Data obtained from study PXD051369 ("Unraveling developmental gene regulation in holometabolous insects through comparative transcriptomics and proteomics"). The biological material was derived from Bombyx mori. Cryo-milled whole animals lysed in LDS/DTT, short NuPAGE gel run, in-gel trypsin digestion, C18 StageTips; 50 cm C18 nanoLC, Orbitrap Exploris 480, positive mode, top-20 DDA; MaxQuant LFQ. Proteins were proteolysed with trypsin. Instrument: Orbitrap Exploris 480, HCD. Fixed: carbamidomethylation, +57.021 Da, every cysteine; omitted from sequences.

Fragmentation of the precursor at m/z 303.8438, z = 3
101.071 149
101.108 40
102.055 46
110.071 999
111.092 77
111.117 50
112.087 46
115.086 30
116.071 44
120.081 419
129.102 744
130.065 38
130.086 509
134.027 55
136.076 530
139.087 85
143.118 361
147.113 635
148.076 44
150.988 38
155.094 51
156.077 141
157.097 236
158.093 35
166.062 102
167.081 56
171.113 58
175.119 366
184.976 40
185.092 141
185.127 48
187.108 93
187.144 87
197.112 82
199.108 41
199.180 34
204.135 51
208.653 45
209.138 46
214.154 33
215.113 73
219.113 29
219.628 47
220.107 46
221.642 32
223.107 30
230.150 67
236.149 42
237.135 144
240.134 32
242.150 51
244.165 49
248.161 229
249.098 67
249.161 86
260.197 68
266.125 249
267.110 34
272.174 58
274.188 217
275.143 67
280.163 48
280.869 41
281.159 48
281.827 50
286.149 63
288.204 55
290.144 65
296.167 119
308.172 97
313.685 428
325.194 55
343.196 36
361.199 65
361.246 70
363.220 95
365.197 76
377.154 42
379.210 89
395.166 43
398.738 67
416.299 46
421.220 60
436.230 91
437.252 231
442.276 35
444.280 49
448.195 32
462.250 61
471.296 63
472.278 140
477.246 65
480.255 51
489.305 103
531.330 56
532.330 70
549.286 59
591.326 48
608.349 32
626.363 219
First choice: [+42.0106]-AAVHQLTK - fairly confident, 85%; alternatively none of these - doubtful, 15%
Modified residues: acetylation on the N-terminus
Calculated monoisotopic mass: 908.5080 Da
Error: +1.8 ppm
Matched intensity: 49%
Cleavages seen: 7 of 7
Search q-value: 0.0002
Protein's organism: Bombyx mori
Observed mass: 908.510 Da
Residues whose order the peaks leave open: none
Matched peaks: [(101.071, "Q immonium"), (101.108, "K immonium"), (110.071, "H immonium"), (116.071, "y2-NH3 2+"), (129.102, "y1-H2O"), (130.086, "y1-NH3"), (147.113, "y1"), (157.097, "a2"), (167.081, "b2-H2O"), (185.092, "b2"), (230.150, "y2-H2O"), (236.149, "y4-H2O 2+"), (248.161, "y2"), (275.143, "b5 2+"), (308.172, "int AVH"), (313.685, "y5 2+"), (343.196, "int QLT"), (361.246, "y3"), (363.220, "y6 2+"), (365.197, "int VHQ"), (379.210, "int HQL"), (398.738, "y7 2+"), (421.220, "b4"), (436.230, "int AVHQ"), (471.296, "y4-H2O"), (472.278, "y4-NH3"), (480.255, "int HQLT"), (489.305, "y4"), (608.349, "y5-H2O"), (626.363, "y5")]